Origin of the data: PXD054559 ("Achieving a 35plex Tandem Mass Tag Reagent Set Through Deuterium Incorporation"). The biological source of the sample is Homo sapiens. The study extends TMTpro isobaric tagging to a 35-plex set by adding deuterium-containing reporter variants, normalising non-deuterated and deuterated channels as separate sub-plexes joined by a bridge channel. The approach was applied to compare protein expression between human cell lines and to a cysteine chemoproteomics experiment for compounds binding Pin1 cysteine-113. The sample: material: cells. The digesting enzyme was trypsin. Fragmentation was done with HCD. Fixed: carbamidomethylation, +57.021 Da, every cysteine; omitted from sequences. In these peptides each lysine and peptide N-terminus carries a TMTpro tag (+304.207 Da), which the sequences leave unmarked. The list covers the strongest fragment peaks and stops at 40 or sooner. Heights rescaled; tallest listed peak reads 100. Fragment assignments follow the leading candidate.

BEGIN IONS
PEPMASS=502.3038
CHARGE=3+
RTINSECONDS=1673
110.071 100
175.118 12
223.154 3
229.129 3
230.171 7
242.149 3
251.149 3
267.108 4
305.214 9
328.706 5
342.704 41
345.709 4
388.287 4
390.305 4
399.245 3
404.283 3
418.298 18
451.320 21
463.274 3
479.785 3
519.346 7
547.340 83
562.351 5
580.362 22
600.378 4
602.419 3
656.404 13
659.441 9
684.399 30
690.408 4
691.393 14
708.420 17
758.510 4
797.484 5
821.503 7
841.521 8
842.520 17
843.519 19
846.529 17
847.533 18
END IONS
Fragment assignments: [(451.320, "y1"), (580.362, "y2"), (708.420, "y3"), (821.503, "y4"), (479.785, "y5(2+)"), (418.298, "b1"), (547.340, "b2"), (684.399, "b3"), (342.704, "b3(2+)"), (797.484, "b4"), (399.245, "b4(2+)"), (463.274, "b5(2+)"), (562.351, "y2-H2O"), (690.408, "y3-H2O"), (691.393, "y3-NH3"), (345.709, "y3-H2O(2+)"), (390.305, "a1"), (519.346, "a2"), (656.404, "a3"), (223.154, "internal-HL-CO"), (242.149, "internal-LQ"), (251.149, "internal-HL"), (267.108, "internal-EH"), (110.071, "immonium H"), (305.214, "tag ion")]
Rank 1: IEHLQEK (60%) / LEHLQEK (40%)
Leucine and isoleucine cannot be told apart here.